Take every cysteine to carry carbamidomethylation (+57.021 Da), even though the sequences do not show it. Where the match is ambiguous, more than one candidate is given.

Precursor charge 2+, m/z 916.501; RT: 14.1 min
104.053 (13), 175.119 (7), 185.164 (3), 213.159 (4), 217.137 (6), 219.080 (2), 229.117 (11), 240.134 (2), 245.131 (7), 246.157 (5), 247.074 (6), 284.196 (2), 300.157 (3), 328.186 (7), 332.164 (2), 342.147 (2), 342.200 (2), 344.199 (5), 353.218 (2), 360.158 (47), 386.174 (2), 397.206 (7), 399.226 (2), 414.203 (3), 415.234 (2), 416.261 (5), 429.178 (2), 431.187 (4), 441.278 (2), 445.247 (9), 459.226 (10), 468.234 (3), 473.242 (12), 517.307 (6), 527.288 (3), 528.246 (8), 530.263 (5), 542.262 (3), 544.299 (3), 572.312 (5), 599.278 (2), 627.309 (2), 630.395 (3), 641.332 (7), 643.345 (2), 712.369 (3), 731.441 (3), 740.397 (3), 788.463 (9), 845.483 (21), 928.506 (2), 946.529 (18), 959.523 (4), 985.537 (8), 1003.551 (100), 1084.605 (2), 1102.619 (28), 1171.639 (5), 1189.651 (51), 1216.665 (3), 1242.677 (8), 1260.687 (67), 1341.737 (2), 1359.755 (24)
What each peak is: 175.119 is y1 +R | 246.157 is y2 +A | 416.261 is y4 +GI | 517.307 is y5 +T | 630.395 is y6 +I | 731.441 is y7 +T | 788.463 is y8 +G | 845.483 is y9 +G | 946.529 is y10 +T | 1003.551 is y11 +G | 1102.619 is y12 +V | 1189.651 is y13 +S | 1260.687 is y14 +A | 1359.755 is y15 +V | 229.117 is b2 +LD | 360.158 is b3 +M | 473.242 is b4 +L | 572.312 is b5 +V | 643.345 is b6 +A | 985.537 is y11-H2O | 1084.605 is y12-H2O | 1171.639 is y13-H2O | 1242.677 is y14-H2O | 1341.737 is y15-H2O | 342.147 is b3-H2O | 712.369 is b7-H2O | 332.164 is a3 | 445.247 is a4 | 185.164 is int LV-CO | 213.159 is int LV | 217.137 is int ML-CO | 219.080 is int DM-CO | 245.131 is int ML | 247.074 is int DM | 284.196 is int LVA | 344.199 is int MLV | 415.234 is int MLVA | 459.226 is int DMLV | 104.053 is imm(M)
Peptide call: LDMLVASVGTGGTITGIAR, confident
Molecular formula: C78H138N22O26S
Calculated monoisotopic mass: 1830.9873 Da
Matched intensity: 86%
Cleavages seen: 16 of 18
Residues whose order the peaks leave open: L1-D2, G16-I17

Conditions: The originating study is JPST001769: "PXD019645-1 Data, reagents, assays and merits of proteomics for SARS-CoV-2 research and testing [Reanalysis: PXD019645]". The peptides result from digestion with trypsin. Data were collected on Orbitrap Fusion Lumos.